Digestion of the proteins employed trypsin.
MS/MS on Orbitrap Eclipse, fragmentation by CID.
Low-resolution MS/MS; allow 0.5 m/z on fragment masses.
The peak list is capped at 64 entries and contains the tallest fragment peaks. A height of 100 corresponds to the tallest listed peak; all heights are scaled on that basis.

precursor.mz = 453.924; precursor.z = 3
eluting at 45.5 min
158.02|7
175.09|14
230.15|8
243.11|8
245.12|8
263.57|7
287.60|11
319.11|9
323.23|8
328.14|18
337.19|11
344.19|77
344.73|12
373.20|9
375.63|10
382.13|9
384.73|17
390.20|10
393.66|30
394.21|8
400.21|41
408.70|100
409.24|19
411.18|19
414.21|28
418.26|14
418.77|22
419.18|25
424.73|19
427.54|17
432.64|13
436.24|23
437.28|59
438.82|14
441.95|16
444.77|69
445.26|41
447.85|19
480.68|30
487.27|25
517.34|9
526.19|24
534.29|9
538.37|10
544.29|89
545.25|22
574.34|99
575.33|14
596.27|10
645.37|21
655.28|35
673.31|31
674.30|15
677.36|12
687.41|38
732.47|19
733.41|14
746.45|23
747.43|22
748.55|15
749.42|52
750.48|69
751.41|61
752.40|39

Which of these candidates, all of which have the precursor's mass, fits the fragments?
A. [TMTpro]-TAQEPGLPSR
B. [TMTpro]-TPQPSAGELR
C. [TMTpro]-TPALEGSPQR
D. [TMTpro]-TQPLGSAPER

(C)
Matched fragment ions of the b and y series: 2 for A, 2 for B, 9 for C and 3 for D.

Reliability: secure
Explained peaks: y1-NH3 = 158.02 | y1 = 175.09 | y5-H2O²⁺ = 263.57 | y6²⁺ = 337.19 | y7²⁺ = 393.66 | y3 = 400.21 | b5²⁺ = 408.70 | b6²⁺ = 437.28 | b7²⁺ = 480.68 | y4 = 487.27 | y5 = 544.29 | y5 13C = 545.25 | b3 = 574.34 | b3 13C = 575.33 | y6 = 673.31 | y6 13C = 674.30 | b4 = 687.41